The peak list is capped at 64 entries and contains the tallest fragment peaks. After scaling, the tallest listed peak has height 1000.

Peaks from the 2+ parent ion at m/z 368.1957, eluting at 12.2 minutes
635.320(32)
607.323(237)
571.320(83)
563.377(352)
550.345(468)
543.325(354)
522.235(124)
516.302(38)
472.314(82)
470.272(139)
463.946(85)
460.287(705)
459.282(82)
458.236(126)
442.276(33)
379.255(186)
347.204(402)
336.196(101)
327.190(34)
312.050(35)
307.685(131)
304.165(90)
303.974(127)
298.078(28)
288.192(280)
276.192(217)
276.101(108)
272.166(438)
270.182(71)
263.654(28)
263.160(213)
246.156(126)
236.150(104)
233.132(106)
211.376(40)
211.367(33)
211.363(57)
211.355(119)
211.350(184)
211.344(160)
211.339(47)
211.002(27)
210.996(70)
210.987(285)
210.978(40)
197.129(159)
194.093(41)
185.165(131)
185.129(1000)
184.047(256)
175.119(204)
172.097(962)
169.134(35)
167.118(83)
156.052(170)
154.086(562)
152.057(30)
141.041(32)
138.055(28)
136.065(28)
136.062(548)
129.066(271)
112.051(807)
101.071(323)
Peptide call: GAM(+15.99)LTAR - 98%
Modified residues: oxidation on M3; Molecular formula: C29H54N10O10S; Calculated mass: 734.3745 Da; Error: +3.2 ppm; Matched intensity: 27%; Bond coverage: 5 of 6; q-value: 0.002; Source protein: Intercellular adhesion molecule 5 (Icam5, Q60625); Organism: Mus musculus; Observed mass: 734.377 Da; Stretches of unproven order: G1-A2
Fragment assignments:
635.320(32) = none
607.323(237) = y5
571.320(83) = none
563.377(352) = none
550.345(468) = none
543.325(354) = y5-CH4SO
522.235(124) = none
516.302(38) = none
472.314(82) = none
470.272(139) = none
463.946(85) = none
460.287(705) = y4
459.282(82) = none
458.236(126) = none
442.276(33) = y4-H2O
379.255(186) = none
347.204(402) = y3
336.196(101) = precursor-CH4SO²⁺
327.190(34) = none
312.050(35) = none
307.685(131) = none
304.165(90) = y5²⁺
303.974(127) = none
298.078(28) = none
288.192(280) = none
276.192(217) = none
276.101(108) = b3
272.166(438) = y5-CH4SO²⁺
270.182(71) = none
263.654(28) = none
263.160(213) = none
246.156(126) = y2
236.150(104) = none
233.132(106) = none
211.376(40) = none
211.367(33) = none
211.363(57) = none
211.355(119) = none
211.350(184) = none
211.344(160) = none
211.339(47) = none
211.002(27) = none
210.996(70) = none
210.987(285) = none
210.978(40) = none
197.129(159) = none
194.093(41) = none
185.165(131) = none
185.129(1000) = none
184.047(256) = none
175.119(204) = y1
172.097(962) = none
169.134(35) = none
167.118(83) = none
156.052(170) = none
154.086(562) = none
152.057(30) = none
141.041(32) = none
138.055(28) = none
136.065(28) = none
136.062(548) = none
129.066(271) = b2
112.051(807) = none
101.071(323) = a2

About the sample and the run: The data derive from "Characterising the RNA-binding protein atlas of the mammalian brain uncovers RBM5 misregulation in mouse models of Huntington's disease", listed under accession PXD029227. Material from Mus musculus was analysed. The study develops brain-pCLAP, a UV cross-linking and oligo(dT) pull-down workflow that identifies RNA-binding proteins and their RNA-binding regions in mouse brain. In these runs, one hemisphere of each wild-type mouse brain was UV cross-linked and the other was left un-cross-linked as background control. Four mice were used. Digestion protease: trypsin. For these spectra the fragmentation method was HCD.